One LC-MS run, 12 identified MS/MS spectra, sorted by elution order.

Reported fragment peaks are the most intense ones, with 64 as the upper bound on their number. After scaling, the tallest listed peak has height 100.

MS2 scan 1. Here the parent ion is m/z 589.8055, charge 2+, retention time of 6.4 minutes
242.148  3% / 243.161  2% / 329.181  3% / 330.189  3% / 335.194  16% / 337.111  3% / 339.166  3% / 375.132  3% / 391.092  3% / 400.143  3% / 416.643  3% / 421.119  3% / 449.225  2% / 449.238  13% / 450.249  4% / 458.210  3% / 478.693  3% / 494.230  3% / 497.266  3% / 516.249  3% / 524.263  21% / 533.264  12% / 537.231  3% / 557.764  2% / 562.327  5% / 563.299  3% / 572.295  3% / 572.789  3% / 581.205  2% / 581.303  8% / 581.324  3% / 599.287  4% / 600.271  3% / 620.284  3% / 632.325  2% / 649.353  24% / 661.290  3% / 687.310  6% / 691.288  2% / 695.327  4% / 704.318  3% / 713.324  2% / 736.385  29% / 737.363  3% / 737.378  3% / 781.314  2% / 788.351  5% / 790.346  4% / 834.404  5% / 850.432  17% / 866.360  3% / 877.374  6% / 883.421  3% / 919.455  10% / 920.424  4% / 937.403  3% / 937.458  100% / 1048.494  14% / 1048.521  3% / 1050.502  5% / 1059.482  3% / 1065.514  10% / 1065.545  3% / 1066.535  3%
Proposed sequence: IQSNSSINTSK
Est. probability: 0.99
Assigned peaks:
242.15: b2
329.18: b3
335.19: y3
449.24: y4
524.26: y10-H2O++
533.26: y10++
562.33: y5
599.29: b6-H2O
600.27: b6-NH3
632.33: y6-NH3
649.35: y6
736.39: y7
850.43: y8
919.46: y9-H2O
920.42: y9-NH3
937.46: y9
1048.49: y10-NH3
1065.51: y10

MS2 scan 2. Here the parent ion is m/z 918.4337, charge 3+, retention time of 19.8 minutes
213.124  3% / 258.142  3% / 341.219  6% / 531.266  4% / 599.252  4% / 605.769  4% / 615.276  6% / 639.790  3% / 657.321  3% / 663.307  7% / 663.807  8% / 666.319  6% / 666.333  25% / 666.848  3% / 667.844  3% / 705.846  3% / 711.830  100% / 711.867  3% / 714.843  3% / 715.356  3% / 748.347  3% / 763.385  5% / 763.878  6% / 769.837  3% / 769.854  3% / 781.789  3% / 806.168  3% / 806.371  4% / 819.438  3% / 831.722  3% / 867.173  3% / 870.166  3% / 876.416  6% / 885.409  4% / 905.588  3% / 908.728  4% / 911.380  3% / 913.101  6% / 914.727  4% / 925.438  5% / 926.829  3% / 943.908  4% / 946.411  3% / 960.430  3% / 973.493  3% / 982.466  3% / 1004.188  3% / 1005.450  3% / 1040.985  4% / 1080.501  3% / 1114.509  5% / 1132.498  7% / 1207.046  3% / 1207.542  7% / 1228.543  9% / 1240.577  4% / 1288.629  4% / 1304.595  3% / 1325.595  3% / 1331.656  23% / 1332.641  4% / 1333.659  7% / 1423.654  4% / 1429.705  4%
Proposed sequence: VIQWATHHKDDPPPPEDDENREK
Est. probability: 0.90
Assigned peaks:
258.14: y2-H2O
341.22: b3
605.77: y10-H2O++
657.32: y5-H2O
663.31: y11++
663.81: y11++ 13C
666.33: b11++
705.85: b12-H2O++
711.83: y12++
714.84: b12++
763.39: b13++
885.41: y22+++
973.49: b8
982.47: b17++
1207.05: y20++
1207.54: y20++ 13C
1228.54: y10
1325.60: y11
1331.66: b11

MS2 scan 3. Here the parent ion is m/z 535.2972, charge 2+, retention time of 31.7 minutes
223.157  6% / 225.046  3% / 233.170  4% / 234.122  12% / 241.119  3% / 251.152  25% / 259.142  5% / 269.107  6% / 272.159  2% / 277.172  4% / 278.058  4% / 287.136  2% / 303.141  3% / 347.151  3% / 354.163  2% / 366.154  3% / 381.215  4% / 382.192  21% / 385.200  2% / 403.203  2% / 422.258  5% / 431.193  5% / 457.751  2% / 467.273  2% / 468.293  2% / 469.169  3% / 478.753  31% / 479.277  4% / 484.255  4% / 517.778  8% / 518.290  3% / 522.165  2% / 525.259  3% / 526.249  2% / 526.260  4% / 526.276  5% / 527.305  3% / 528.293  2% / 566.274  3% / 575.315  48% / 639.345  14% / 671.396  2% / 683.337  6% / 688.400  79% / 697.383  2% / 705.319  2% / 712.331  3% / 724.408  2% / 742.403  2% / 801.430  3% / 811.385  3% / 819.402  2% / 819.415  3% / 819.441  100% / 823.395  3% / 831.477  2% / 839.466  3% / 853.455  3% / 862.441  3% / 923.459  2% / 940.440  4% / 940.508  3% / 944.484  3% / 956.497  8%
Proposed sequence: LHMLGEITR
Est. probability: 0.99
Assigned peaks:
223.16: a2
251.15: b2
259.14: y2-NH3
269.11: int. HM
382.19: b3
431.19: int. MLGE
478.75: y8++
518.29: y4
575.32: y5
688.40: y6
801.43: y7-H2O
819.44: y7
956.50: y8

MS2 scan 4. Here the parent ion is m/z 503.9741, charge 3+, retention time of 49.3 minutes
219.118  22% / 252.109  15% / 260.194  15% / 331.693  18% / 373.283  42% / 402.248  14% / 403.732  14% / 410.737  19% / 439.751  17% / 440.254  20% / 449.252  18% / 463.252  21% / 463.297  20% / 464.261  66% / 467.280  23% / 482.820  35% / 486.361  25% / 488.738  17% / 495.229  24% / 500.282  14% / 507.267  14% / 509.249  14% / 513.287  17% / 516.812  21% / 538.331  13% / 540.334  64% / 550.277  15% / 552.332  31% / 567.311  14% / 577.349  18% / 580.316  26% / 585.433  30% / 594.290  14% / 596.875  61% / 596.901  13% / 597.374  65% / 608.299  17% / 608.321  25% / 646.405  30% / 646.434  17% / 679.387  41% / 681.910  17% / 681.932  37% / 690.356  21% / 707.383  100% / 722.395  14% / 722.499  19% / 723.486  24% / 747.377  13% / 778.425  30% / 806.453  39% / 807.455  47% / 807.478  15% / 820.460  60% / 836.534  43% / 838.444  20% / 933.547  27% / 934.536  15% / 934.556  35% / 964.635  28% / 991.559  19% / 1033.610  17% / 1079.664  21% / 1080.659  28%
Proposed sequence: FAVLDKNHVILIK
Est. probability: 0.99
Assigned peaks:
260.19: y2
373.28: y3
463.25: b8++
464.26: int. NHVI
482.82: y8++
486.36: y4
495.23: int. DKNH
540.33: y9++
585.43: y5
596.88: y10++
597.37: y10++ 13C
646.41: y11++
681.93: y12++
722.50: y6
836.53: y7
964.64: y8
1079.66: y9
1080.66: y9 13C

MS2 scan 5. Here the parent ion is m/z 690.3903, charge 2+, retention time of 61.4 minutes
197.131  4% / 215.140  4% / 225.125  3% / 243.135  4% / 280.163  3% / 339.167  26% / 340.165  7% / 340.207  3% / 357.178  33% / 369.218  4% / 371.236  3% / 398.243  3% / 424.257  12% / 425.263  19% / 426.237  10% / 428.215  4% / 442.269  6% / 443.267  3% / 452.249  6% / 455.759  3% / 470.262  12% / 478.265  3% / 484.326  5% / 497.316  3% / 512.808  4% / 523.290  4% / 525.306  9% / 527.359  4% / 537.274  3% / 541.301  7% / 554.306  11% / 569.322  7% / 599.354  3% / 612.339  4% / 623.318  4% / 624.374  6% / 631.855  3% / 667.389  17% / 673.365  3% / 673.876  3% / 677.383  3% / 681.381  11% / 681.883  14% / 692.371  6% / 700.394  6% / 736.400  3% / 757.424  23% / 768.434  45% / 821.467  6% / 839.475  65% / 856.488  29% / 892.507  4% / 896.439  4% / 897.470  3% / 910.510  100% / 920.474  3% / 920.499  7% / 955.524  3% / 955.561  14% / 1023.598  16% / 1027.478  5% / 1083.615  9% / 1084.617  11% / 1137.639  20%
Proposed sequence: EINIAATLEHIR
Est. probability: 0.99
Assigned peaks:
215.14: a2
225.13: b2-H2O
243.14: b2
339.17: b3-H2O
357.18: b3
425.26: y3
442.27: a4
452.25: b4-H2O
455.76: y8++
470.26: b4
523.29: b5-H2O
537.27: y4-NH3
541.30: b5
554.31: y4
569.32: y10++
612.34: b6
667.39: y5
681.38: precursor-H2O++
681.88: precursor-H2O++ 13C
768.43: y6
821.47: y7-H2O
839.48: y7
892.51: y8-H2O
910.51: y8
1023.60: y9
1137.64: y10

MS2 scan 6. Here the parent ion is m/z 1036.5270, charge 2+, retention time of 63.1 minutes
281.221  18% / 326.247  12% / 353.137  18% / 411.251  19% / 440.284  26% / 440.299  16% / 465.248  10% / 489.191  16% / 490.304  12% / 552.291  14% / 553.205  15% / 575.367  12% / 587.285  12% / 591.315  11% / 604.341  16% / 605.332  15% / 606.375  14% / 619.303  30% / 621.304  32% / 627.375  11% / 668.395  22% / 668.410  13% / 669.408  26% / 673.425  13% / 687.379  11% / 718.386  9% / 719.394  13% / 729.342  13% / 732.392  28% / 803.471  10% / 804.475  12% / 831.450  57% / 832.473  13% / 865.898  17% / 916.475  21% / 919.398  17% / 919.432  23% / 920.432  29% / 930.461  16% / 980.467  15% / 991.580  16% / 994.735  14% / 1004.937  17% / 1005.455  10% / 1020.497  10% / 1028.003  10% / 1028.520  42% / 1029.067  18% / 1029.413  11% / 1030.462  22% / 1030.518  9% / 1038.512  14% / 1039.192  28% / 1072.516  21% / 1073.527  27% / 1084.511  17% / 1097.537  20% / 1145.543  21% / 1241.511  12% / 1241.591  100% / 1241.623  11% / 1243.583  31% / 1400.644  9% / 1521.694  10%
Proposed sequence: IVINLDYPPQTEDYVHR
Est. probability: 0.90
Assigned peaks:
326.25: b3
411.25: y3
440.28: b4
621.30: y10++
668.40: b6
803.47: a7
831.45: b7
919.43: y7
930.46: y15++
1028.00: precursor-NH3++
1030.46: y8-NH3
1241.59: y10

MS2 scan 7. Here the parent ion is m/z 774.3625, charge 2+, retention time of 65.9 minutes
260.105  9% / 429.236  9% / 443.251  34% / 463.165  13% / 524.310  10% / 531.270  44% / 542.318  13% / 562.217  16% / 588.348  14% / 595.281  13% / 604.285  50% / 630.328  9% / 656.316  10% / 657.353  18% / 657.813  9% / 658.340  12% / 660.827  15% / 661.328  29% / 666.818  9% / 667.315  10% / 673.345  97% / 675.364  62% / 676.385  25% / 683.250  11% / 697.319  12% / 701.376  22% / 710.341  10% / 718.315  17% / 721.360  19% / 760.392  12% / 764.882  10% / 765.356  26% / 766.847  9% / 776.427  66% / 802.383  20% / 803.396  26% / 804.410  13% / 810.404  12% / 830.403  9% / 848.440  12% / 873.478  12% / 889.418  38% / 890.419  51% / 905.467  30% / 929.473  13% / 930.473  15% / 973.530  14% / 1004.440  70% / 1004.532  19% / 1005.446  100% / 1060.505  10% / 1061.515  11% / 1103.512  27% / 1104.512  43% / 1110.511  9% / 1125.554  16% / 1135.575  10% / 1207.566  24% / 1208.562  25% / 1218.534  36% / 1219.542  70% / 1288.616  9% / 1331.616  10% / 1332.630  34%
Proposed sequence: QMYGYGFGLPVC[+57.0215]R
Est. probability: 0.90
Assigned peaks:
260.11: b2
463.17: b4-NH3
531.27: y4
683.25: b6-NH3
701.38: y6
710.34: y12++
765.36: precursor-H2O++
848.44: y7
905.47: y8
1125.55: y10
1288.62: y11
Another precursor seems to contribute: TLLDVDSEPWNTR/2 at m/z 773.38, with b4 443.25, b5 542.32, y5 673.35, y6 802.38, y7 889.42, y8 1004.44, y9 1103.51, y10 1218.53, y11 1331.62

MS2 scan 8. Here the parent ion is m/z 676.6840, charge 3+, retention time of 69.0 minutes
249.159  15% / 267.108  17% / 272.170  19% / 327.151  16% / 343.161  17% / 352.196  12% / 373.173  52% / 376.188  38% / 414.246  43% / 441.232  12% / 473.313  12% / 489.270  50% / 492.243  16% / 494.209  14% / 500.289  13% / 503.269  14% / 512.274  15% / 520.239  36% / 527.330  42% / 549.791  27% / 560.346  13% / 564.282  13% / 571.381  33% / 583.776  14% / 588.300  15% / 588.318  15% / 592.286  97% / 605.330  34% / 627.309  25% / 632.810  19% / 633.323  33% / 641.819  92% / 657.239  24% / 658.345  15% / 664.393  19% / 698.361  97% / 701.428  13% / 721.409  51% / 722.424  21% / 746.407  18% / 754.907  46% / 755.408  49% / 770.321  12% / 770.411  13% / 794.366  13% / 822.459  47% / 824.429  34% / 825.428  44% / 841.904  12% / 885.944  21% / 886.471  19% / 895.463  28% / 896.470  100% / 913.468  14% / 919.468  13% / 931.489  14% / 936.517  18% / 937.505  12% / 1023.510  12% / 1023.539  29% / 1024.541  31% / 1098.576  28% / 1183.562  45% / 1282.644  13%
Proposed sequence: SGIDFLLVC[+57.0215]SNTGHIAAPR
Est. probability: 0.99
Assigned peaks:
272.17: y2
373.17: b4
376.19: int. IDF
414.25: y4
473.31: int. FLLV
489.27: int. IDFL
492.24: a5
503.27: y10-H2O++
512.27: y10++
520.24: b5
527.33: y5
583.78: y11-NH3++
592.29: y11++
605.33: a6
632.81: y12-H2O++
633.32: b6
641.82: y12++
664.39: y6
698.36: y13++
721.41: y7
746.41: b7
754.91: y14++
755.41: y14++ 13C
822.46: y8
885.94: y16++
919.47: y9-NH3
1023.54: y10
1024.54: y10 13C
1183.56: y11
1282.64: y12

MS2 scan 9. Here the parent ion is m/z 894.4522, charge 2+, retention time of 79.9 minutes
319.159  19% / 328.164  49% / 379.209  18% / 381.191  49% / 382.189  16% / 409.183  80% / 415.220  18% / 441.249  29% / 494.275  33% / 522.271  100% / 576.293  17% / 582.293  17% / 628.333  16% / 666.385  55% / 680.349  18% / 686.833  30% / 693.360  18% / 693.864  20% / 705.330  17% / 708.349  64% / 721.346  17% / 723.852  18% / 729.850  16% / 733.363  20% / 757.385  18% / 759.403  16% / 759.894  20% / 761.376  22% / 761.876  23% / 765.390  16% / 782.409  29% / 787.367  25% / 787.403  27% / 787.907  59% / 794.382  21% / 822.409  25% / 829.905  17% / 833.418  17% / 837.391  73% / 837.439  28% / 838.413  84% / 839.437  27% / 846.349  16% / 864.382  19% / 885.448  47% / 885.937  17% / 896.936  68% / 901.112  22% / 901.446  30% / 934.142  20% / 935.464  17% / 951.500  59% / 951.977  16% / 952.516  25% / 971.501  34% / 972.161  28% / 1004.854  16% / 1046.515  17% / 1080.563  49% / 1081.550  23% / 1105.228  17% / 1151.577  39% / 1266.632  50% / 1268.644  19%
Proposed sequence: DIGHVWELGDGTFLTK
Est. probability: 0.90
Assigned peaks:
494.28: a5
522.27: b5
666.39: y6
680.35: a6
705.33: b13-H2O++
708.35: b6
761.88: b14-H2O++
837.39: b7
885.45: precursor-H2O++
885.94: precursor-NH3++
1080.56: y10
1266.63: y11

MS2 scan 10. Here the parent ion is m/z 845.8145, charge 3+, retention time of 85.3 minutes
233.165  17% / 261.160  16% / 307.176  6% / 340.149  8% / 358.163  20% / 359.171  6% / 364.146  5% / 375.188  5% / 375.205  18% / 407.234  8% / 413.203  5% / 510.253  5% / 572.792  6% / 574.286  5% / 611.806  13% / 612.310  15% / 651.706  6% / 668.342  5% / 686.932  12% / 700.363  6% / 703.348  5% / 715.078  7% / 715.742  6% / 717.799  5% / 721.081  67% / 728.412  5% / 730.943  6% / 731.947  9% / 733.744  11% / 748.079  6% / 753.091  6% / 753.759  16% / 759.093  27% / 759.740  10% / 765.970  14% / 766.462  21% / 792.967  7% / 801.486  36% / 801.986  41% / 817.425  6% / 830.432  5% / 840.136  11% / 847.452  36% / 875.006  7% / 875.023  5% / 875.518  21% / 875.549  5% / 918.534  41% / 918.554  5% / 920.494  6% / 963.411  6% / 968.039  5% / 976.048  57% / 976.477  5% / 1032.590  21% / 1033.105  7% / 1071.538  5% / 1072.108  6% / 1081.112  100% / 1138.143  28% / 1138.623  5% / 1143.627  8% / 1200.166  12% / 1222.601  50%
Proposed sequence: FLNPLDSFAASHVIVLNVGRPIR
Est. probability: 0.90
Assigned peaks:
233.17: a2
261.16: b2
375.21: b3
413.20: int. PLDS
686.93: y12++
700.36: b6
721.08: y20+++
759.09: y21+++
765.97: y14++
792.97: y15-NH3++
801.49: y15++
801.99: y15++ 13C
840.14: precursor-NH3+++
875.02: y16++
918.53: y17++
976.05: y18++
1032.59: y19++
1072.11: y20-H2O++
1081.11: y20++
1138.14: y21++

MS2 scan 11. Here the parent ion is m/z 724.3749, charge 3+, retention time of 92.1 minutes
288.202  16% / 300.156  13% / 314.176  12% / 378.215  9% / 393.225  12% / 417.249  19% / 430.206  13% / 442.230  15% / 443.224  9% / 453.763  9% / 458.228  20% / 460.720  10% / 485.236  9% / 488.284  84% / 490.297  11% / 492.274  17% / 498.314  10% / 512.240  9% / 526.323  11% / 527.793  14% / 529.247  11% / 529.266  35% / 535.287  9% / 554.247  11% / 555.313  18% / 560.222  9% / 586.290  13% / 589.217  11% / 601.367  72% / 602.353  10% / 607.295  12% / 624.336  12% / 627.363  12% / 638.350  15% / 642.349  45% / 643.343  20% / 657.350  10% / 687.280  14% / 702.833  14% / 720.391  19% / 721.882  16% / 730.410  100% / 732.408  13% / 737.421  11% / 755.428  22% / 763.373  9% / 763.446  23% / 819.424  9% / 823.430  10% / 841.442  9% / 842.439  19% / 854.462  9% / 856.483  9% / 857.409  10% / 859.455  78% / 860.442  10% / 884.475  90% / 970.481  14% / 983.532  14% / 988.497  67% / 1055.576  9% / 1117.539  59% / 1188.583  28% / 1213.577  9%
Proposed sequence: TVEQALIEVAEEEELAEIR
Est. probability: 0.99
Assigned peaks:
288.20: y2
300.16: int. EVA
417.25: y3
442.23: int. EQAL
458.23: b4
488.28: y4
512.24: b5-NH3
529.27: b5
601.37: y5
624.34: b6-H2O
642.35: b6
730.41: y6
737.42: b7-H2O
755.43: b7
841.44: y7-H2O
842.44: y7-NH3
856.48: a8
859.46: y7
884.48: b8
970.48: y8-H2O
983.53: b9
988.50: y8
1117.54: y9
1188.58: y10

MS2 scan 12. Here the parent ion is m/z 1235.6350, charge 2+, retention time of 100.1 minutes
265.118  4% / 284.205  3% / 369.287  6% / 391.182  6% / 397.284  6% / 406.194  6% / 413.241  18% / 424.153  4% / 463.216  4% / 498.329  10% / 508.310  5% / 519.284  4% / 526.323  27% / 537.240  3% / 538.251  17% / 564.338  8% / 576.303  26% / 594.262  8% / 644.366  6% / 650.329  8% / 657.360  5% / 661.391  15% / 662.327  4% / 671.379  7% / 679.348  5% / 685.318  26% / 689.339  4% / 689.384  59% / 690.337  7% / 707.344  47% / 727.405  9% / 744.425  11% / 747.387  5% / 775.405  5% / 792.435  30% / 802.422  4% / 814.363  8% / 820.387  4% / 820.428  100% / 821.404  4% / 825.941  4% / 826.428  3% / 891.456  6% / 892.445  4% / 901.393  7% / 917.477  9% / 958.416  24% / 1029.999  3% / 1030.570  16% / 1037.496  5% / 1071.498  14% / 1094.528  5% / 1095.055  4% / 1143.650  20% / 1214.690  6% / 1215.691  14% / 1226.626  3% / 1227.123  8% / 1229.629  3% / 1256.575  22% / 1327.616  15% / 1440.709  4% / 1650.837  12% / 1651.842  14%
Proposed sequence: LGIIEYMPLLAGQLGSEFFDEK
Est. probability: 0.99
Assigned peaks:
369.29: a4
391.18: y3
397.28: b4
413.24: int. GIIE
424.15: int. EYM
498.33: a5
508.31: b5-H2O
519.28: int. IIEY
526.32: b5
537.24: int. IEYM
538.25: y4
661.39: a6
671.38: b6-H2O
685.32: y5
689.38: b6
792.44: a7
802.42: b7-H2O
814.36: y6
820.43: b7
901.39: y7
917.48: b8
958.42: y8
1030.57: b9
1037.50: y18++
1071.50: y9
1143.65: b10
1214.69: b11
1226.63: precursor-H2O++
1227.12: precursor-NH3++
1256.58: y11
1327.62: y12
1440.71: y13
1650.84: y15
1651.84: y15 13C

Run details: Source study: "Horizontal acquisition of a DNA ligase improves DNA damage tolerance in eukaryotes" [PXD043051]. Taxonomy: Adineta vaga. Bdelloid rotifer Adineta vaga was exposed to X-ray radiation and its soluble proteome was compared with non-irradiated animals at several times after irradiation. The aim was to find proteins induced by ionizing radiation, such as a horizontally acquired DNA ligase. Sample conditions: material: whole animal soluble protein extract. Cleaved with trypsin. Instrument of acquisition: timsTOF Pro.